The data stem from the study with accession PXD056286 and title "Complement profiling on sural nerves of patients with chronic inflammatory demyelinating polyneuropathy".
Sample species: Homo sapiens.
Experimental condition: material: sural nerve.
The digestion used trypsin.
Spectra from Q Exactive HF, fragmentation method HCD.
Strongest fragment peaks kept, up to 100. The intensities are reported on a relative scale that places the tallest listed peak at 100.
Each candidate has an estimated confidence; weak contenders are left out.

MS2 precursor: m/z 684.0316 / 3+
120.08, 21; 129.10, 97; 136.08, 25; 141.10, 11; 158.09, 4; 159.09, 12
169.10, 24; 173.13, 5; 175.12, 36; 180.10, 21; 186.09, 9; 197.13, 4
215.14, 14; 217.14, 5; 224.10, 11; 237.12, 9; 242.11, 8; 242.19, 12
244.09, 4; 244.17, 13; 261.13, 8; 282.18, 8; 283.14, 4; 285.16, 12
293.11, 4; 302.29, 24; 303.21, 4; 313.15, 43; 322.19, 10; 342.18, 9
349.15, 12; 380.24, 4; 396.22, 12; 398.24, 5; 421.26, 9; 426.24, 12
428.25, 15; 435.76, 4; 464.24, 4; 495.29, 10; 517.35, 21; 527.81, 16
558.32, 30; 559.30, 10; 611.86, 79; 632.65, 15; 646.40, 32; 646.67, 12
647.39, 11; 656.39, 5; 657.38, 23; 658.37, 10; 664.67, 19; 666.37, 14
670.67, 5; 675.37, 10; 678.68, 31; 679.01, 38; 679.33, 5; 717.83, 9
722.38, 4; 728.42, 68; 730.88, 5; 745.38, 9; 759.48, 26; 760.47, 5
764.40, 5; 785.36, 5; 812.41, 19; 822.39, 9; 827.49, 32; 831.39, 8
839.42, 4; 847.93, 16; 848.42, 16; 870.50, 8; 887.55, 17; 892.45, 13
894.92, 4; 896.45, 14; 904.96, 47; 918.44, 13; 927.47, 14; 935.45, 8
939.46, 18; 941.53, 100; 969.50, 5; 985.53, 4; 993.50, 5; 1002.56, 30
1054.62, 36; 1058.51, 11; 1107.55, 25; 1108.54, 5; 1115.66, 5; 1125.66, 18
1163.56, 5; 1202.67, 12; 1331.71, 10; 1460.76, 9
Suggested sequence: IKNAYEESLDQLETLKR
Estimated probability: 0.99
Molecular formula: C89H148N24O31
Share of listed intensity explained: 26%
Bonds covered: 13 of 16
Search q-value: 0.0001
Measured neutral mass: 2049.073 Da
Residues the ladder does not order: I1-K2, L12-E13, T14-L15
Fragment ions:
136.08,immonium Y
158.09,y1-NH3+
175.12,y1+
242.19,b2+
303.21,y2+
349.15,int NAY
380.24,y6++
435.76,y7-NH3++
517.35,y4+
558.32,y9++
666.37,y11++
722.38,y12-NH3++
730.88,y12++
759.48,y6+
812.41,y13++
831.39,b7-NH3+
839.42,y14-NH3++
847.93,y14++
848.42,b7+
870.50,y7-NH3+
896.45,y15-NH3++
904.96,y15++
935.45,b8+
985.53,y8-NH3+
1002.56,y8+
1115.66,y9+
1163.56,b10+
1202.67,y10+
1331.71,y11+
1460.76,y12+
Probable second peptide in the scan: GSPAINVAVHVFR (2+), giving b3+ 242.11, b4+ 313.15, y2+ 322.19, y3+ 421.26, b5+ 426.24, y5+ 657.38, y6+ 728.42, y7+ 827.49, y8+ 941.53, y9+ 1054.62, y10+ 1125.66